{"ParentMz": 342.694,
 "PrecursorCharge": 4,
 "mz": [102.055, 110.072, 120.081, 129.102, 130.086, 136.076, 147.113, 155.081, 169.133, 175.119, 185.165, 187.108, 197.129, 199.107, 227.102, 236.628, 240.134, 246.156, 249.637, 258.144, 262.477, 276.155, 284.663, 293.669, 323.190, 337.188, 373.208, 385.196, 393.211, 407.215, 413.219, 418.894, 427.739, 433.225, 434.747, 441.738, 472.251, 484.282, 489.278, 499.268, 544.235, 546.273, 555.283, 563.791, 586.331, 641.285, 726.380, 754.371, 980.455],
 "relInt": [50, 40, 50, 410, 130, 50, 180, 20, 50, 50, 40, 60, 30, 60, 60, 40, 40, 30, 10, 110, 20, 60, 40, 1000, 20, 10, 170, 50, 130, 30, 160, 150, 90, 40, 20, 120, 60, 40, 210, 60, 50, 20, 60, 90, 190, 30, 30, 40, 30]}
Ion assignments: 102.055 (Imm-E); 129.102 (y1-H2O); 130.086 (y1-NH3); 147.113 (y1); 187.108 (y3(2+)); 258.144 (y2-H2O); 262.477 (b6(3+)); 276.155 (y2); 373.208 (y3); 393.211 (b6(2+)); 418.894 (y10(3+)); 433.225 (b7-NH3(2+)); 434.747 (y7(2+)); 441.738 (b7(2+)); 489.278 (b8-H2O(2+)); 499.268 (y8(2+)); 544.235 (internal EEER); 563.791 (y9(2+))
Putative IDs:
1. IKEEERPLPEK (0.99)
Molecular formula: C60H102N16O20
Calculated mass: 1366.7456 Da
Explained intensity: 45%
Backbone bonds with an ion: 9 of 10
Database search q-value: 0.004
Organism: Mus musculus
Measured neutral mass: 1366.747 Da

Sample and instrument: The biological material was derived from Mus musculus. Experimental condition: material: brain. Proteolytic enzyme: trypsin. Instrument = Q Exactive.